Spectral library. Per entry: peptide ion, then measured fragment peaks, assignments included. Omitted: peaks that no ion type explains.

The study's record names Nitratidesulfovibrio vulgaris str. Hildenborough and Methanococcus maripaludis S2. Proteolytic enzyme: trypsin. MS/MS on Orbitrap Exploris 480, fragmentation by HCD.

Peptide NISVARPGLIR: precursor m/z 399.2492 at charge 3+
	112.0870 1 (immonium R-NH3)
	158.0930 1 (y1-NH3)
	159.1132 7 (internal-SV-CO)
	175.1196 8 (y1)
	187.1082 3 (internal-SV)
	200.1401 33 (a2)
	228.1345 4 (b2)
	278.1860 2 (y5++)
	297.1567 1 (b3-H2O)
	356.2321 2 (y6++)
	391.7546 13 (y7++)
	414.2505 2 (internal-SVAR)
	441.2888 12 (y8++)
	458.3083 1 (y4)
	475.7985 2 (y9-H2O++)
	476.2983 2 (y9-H2O++ M+1)
	484.8054 100 (y9++)
	538.3358 1 (y5-NH3)
	541.3462 5 (y10++)
	555.3629 13 (y5)
	694.4364 2 (y6-NH3)
	765.4752 7 (y7-NH3)
Probability: 99%

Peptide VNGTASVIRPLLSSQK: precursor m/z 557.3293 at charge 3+
	101.0715 9 (immonium Q)
	129.1027 56 (y1-H2O)
	130.0867 12 (y1-NH3)
	147.1134 25 (y1)
	186.1243 15 (a2)
	197.0933 18 (b2-NH3)
	214.1199 25 (b2)
	258.1445 10 (y2-NH3)
	362.2061 10 (y3)
	449.2379 16 (y4)
	521.3284 10 (y9++)
	570.8650 9 (y10++)
	614.3787 47 (y11++)
	649.8961 66 (y12++)
	700.4221 22 (y13++)
	719.9297 13 (y14-H2O++)
	728.9312 100 (y14++)
	772.4612 16 (y7)
	776.9503 11 (y15-H2O++)
	777.4430 38 (y15-NH3++)
	785.9536 78 (y15++)
	928.5668 8 (y8)
	1041.6482 11 (y9)
Probability: 99%

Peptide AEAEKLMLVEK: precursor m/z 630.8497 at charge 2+
	102.0552 24 (immonium E)
	129.1025 76 (y1-H2O)
	130.0865 28 (y1-NH3)
	147.1131 60 (y1)
	173.0925 65 (a2)
	201.0874 100 (b2)
	217.1381 8 (internal-LM-CO)
	245.1326 7 (internal-LM)
	258.1452 50 (y2-H2O)
	272.1245 33 (b3)
	276.1560 49 (y2)
	329.1852 4 (internal-AEK)
	358.2137 7 (internal-LML)
	373.1731 6 (a4)
	375.2246 25 (y3)
	401.1667 16 (b4)
	430.7679 13 (y7++)
	442.2674 6 (internal-AEKL)
	457.2846 4 (internal-LMLV)
	488.3106 18 (y4)
	495.2896 7 (y8++)
	529.2598 8 (b5)
	530.8083 56 (y9++)
	595.3286 18 (y10++)
	619.3494 31 (y5)
	621.8441 8 (precursor-H2O++)
	622.3420 8 (precursor-H2O++ M+1)
	624.3364 7 (b6-H2O)
	642.3482 26 (b6)
	714.4222 11 (y6-H2O)
	732.4347 53 (y6)
	773.3895 24 (b7)
	860.5300 49 (y7)
	886.4741 36 (b8)
	985.5438 20 (b9)
	989.5721 27 (y8)
	1060.6099 46 (y9)
	1114.5834 8 (b10)
Probability: 99%

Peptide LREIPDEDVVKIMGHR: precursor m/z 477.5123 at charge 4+
	102.0554 16 (immonium E)
	104.0531 4 (immonium M)
	110.0716 3 (immonium H)
	175.1188 13 (y1)
	187.1086 6 (internal-DV-CO)
	200.1229 3 (b3++)
	213.0875 25 (internal-PD)
	215.1031 7 (internal-DV)
	228.1716 7 (internal-VK)
	245.0776 6 (internal-DE)
	253.1658 4 (b2-NH3)
	270.1908 5 (b2)
	313.8576 3 (y8+++)
	342.1310 6 (internal-PDE)
	344.1466 4 (internal-EDV)
	360.1051 10 (internal-DED)
	362.7009 5 (b6++)
	369.2005 25 (y3)
	371.2170 13 (y6++)
	371.2368 12 (a3)
	399.2364 47 (b3)
	420.7480 24 (y7++)
	427.2283 3 (b7++)
	457.1566 16 (internal-PDED)
	459.1720 5 (internal-DEDV)
	465.9074 22 (y12+++)
	470.2827 19 (y8++)
	484.3257 38 (a4)
	500.2405 44 (y4)
	512.3203 100 (b4)
	519.2865 3 (y9-NH3++)
	527.7953 40 (y9++)
	583.3105 16 (y10-H2O++)
	592.3170 25 (y10++)
	613.3250 55 (y5)
	640.8285 6 (y11-H2O++)
	641.3185 5 (y11-NH3++)
	649.8304 36 (y11++)
	655.2968 5 (internal-PDEDVV)
	689.3519 5 (y12-H2O++)
	698.3551 24 (y12++)
	724.3994 37 (b6)
	741.4200 37 (y6)
	840.4902 19 (y7)
	939.5543 3 (y8)
	950.4672 3 (b8-H2O)
	968.4770 11 (b8)
	1166.6063 3 (b10)
Probability: 99%